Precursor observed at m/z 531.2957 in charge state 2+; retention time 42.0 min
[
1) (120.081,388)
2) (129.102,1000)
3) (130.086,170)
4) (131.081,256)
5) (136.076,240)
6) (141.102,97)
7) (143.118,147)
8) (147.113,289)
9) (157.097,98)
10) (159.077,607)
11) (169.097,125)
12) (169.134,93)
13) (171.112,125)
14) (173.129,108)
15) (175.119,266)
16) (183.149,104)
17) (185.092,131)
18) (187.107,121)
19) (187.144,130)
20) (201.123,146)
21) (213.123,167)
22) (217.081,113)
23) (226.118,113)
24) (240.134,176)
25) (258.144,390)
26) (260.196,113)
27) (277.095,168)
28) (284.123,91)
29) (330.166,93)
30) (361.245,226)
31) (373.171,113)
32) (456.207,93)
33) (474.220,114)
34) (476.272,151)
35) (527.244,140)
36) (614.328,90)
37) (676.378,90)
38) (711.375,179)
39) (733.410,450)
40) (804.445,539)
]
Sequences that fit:
  TGVAGSLDTIK - 0.99
Modified residues: none; Calculated monoisotopic mass: 1060.5764 Da; Share of listed intensity explained: 65%; Source protein: chitinase (NFIA_070090, A1D7Z4); Residues: 215-225; Neutral mass: 1060.577 Da; Residues the ladder does not order: T1-G2, S6-L7
Matched peaks: 129.102: y1-H2O | 159.077: b2 | 804.445: y8 | 733.410: y7 | 258.144: b3 | 147.113: y1 | 131.081: a2 | 361.245: y3 | 240.134: b3-H2O | 130.086: y1-NH3 | 476.272: y4 | 143.118: internal-VA-CO | 201.123: internal-SL | 171.112: internal-VA | 373.171: internal-GSLD | 260.196: y2 | 217.081: internal-DT | 173.129: internal-SL-CO | 157.097: internal-GV | 330.166: internal-LDT | 676.378: y6

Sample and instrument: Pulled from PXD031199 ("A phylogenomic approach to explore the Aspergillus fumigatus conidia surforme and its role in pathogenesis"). Sample details: material: conidial surface peptides (trypsin shaving); medium: potato dextrose agar. The digesting enzyme was trypsin. Analysis was carried out on Q Exactive HF.